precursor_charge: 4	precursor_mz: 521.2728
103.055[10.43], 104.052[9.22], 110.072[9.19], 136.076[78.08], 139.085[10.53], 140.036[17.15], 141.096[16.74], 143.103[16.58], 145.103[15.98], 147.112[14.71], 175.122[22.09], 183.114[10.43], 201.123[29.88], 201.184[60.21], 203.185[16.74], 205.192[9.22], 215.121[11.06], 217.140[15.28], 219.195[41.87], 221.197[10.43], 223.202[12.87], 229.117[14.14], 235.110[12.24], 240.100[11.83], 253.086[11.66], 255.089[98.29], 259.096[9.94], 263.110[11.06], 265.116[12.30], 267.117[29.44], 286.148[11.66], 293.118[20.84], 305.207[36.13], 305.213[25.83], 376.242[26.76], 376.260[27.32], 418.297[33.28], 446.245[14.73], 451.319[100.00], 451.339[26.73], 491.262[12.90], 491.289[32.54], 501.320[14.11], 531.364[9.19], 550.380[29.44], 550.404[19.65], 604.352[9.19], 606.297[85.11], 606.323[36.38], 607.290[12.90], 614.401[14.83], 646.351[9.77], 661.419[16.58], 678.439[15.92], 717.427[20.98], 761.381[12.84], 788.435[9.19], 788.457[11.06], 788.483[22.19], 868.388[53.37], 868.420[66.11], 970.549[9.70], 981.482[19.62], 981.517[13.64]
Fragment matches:
104.052  Imm-M
136.076  Imm-Y
305.207  whole tag
376.242  b1
451.319  y1
550.380  y2
606.297  b3
661.419  y3-NH3
678.439  y3
868.388  b5
970.549  y5
981.482  b6
Interpretation: (+304.21)-AN(+0.98)DFDLMYEQVK(+304.21) (high)
PTMs: an iTRAQ 8-plex tag on the N-terminus, deamidation on N2 and an iTRAQ 8-plex tag on K12 | Mass error: +1.0 ppm | Share of listed intensity explained: 31% | Bonds covered: 8 of 11 | From protein: Phosphoribulokinase (Ahy_Scaffold1g107368, A0A444WVJ5) | Protein positions: 139-150 | Organism: Arachis hypogaea | Measured neutral mass: 2081.062 Da | Order not fixed by the main ion series: N2-D3, F4-D5, Y8-E9

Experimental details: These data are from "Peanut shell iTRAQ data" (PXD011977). The analysed material came from Arachis hypogaea. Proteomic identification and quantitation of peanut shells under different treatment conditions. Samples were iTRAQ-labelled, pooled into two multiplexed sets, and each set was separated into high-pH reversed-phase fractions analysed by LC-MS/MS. Sample details: run type: fraction series; material: shell; extract: high-pH reversed-phase peptide fraction; itraq channels: mixed treatment conditions. Peptides were generated by digestion with trypsin. The peptides were measured on TripleTOF 5600.